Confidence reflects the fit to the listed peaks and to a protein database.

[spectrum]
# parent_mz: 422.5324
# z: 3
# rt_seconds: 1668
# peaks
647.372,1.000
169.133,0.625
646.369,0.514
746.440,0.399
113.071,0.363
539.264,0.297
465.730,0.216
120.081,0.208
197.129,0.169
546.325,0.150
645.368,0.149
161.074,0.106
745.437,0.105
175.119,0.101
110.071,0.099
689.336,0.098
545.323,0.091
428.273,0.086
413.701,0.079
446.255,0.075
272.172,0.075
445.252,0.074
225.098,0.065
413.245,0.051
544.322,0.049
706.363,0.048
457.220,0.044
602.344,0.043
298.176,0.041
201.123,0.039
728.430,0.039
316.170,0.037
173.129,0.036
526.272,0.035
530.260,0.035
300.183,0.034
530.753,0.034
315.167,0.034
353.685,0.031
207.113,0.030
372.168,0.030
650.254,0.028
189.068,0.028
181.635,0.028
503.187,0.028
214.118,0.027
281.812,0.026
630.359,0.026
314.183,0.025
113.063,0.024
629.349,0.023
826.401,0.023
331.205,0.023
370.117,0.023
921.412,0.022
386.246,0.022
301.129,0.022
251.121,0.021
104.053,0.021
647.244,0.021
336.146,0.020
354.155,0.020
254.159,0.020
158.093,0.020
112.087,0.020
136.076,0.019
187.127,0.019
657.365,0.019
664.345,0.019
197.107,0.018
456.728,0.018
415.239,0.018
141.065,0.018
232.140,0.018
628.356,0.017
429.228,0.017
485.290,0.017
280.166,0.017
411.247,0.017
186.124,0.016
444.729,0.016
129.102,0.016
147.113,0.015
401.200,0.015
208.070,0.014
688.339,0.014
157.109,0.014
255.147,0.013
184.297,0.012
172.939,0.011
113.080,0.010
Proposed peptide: GMFSHYDRPR
Confidence: 99%
Modifications: none | Monoisotopic mass: 1264.5771 Da | Error: -1.4 ppm | Share of listed intensity explained: 28% | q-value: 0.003 | Termini: one end was not made by the enzyme
Peak annotations: y1 (175.119) | y2 (272.172) | y3 (428.273) | y5 (706.363) | y5++ (353.685) | y7++ (465.730) | y8++ (539.264) | b2 (189.068) | y1-H2O (157.109) | y1-NH3 (158.093) | y2-H2O (254.159) | y2-NH3 (255.147) | y3-NH3 (411.247) | y4-NH3 (526.272) | y5-NH3 (689.336) | y6-NH3 (826.401) | y6-NH3++ (413.701) | y7-H2O++ (456.728) | y7-NH3++ (457.220) | y8-H2O++ (530.260) | y8-NH3++ (530.753) | a2 (161.074) | int FSH-H2O (354.155) | int FSH (372.168) | int SHYD (503.187) | immonium M (104.053) | immonium H (110.071) | immonium R-NH3 (112.087) | immonium F (120.081) | immonium Y (136.076)

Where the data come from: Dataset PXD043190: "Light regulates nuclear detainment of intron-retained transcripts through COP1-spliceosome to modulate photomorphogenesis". The sample is from Arabidopsis thaliana. Experimental condition: genotype: DCS2 overexpression (YFP tag); treatment: immunoprecipitation bait DCS2 (YFP tag). The sample was digested using trypsin. Instrument used: Orbitrap Fusion. Fragmentation used: HCD.